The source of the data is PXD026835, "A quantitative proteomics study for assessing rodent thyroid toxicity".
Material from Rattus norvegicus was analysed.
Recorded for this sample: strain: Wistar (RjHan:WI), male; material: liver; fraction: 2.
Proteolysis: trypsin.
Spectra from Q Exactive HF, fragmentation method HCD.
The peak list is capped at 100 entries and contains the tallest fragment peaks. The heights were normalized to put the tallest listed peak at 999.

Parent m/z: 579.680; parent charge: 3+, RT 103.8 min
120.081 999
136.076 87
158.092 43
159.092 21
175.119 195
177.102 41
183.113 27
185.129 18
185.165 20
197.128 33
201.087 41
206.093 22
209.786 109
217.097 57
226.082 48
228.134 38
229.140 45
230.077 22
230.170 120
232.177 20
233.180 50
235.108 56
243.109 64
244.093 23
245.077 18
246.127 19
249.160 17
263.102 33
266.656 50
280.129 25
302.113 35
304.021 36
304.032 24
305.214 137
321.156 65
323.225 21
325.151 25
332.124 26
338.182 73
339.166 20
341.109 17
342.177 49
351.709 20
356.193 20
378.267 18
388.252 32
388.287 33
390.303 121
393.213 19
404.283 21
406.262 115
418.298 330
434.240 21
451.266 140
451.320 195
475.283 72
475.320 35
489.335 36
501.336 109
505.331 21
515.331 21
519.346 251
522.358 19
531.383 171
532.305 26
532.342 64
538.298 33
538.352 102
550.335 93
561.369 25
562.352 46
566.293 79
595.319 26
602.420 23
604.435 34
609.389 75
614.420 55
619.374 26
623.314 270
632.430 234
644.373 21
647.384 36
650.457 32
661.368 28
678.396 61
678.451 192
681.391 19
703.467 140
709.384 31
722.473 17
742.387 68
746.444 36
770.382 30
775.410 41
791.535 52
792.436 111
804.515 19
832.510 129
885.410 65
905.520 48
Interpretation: (+304.21)-LTLAELNQVLYR
Estimated probability: 0.99
Runners-up: nothing close
Modified residues: a TMTpro tag on the N-terminus; Theoretical neutral mass: 1736.0157 Da; Protein: Glycogen debranching enzyme (Agl, A6HVA9); Neutral mass: 1736.018 Da; Order not fixed by the main ion series: none
Peaks accounted for: Imm-Y at 136.076; y1-NH3 at 158.092; y1 at 175.119; cleaved tag at 305.214; y2-NH3 at 321.156; y2 at 338.182; internal NQV at 342.177; internal LNQ at 356.193; a1 at 390.303; b1 at 418.298; y3-NH3 at 434.240; y3 at 451.266; b2-H2O at 501.336; b2 at 519.346; y4 at 550.335; a3 at 604.435; b3-H2O at 614.420; b3 at 632.430; y5-NH3 at 661.368; y5 at 678.396; b4 at 703.467; y6-NH3 at 775.410; y6 at 792.436; a5 at 804.515; b5 at 832.510; y7 at 905.520